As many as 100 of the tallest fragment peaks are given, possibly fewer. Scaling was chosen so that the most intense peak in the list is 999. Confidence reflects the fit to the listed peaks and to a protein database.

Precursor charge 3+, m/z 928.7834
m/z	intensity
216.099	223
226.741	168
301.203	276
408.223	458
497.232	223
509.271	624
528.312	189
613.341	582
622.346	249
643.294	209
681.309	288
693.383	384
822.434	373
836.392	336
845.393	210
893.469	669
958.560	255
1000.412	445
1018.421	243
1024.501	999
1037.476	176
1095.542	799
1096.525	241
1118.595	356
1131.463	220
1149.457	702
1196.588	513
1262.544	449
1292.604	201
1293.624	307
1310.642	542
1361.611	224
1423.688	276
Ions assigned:
- y3, 408.223
- y4, 509.271
- y5, 622.346
- y6, 693.383
- y7, 822.434
- y8, 893.469
- y9, 1024.501
- y10, 1095.542
- y11, 1196.588
- y12, 1310.642
- b11, 1018.421
- b12, 1149.457
- b13, 1262.544
- b14, 1361.611
- y12-18, 1292.604
- y12-17, 1293.624
- b6-18, 497.232
- b11-18, 1000.412
- b12-18, 1131.463
- internal NT, 216.099
Plausible peptides:
1) AVGSEANC(+57.02)AASMIVLNTAMAEALTNFK (99%)
PTMs: carbamidomethylation on C8
Order not shown by the fragments: A1-S11, N25-K27

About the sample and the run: Species sampled: Segatella baroniae B14. Conditions of this sample: strain: B14; material: cells; medium: M2-B. The digestion used trypsin. The mass spectrometer used was Q Exactive HF, with HCD as the fragmentation method.